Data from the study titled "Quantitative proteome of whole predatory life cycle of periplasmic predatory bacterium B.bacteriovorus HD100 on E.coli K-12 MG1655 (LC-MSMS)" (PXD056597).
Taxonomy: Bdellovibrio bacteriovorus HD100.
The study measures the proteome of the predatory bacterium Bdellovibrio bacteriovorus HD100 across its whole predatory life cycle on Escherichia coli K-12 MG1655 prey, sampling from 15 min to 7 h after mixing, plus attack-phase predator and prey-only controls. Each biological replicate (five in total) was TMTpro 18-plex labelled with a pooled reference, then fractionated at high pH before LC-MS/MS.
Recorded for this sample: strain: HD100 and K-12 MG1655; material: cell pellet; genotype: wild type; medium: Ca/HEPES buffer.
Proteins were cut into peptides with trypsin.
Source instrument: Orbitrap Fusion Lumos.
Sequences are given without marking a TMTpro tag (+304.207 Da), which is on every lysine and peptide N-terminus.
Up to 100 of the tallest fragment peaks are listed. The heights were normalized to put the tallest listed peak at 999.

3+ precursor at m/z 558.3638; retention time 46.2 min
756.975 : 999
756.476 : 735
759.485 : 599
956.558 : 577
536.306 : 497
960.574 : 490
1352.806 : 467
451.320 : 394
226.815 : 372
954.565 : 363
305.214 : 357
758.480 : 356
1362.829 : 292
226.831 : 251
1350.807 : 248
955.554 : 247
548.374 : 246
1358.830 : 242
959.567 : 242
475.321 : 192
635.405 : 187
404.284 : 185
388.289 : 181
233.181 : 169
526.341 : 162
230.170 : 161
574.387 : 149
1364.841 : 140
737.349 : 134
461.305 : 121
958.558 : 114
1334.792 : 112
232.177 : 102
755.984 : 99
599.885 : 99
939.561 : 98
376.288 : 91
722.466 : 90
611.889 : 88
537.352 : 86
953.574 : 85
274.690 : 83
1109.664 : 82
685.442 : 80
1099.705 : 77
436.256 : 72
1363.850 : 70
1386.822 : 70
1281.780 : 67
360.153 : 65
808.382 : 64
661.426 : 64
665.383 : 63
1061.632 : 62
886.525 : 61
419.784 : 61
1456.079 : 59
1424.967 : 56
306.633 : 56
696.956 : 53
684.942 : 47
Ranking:
* VAVSEKK (fairly high)
PTMs: only the fixed ones; Calculated monoisotopic mass: 1672.0705 Da; Matched intensity: 16%
Fragment ions:
- 451.320: y1
- 305.214: tag ion
- 475.321: b2
- 635.405: y6++
- 404.284: b1
- 574.387: b3
- 599.885: y5++
- 376.288: a1
- 611.889: b6++
- 1099.705: y4
- 661.426: b4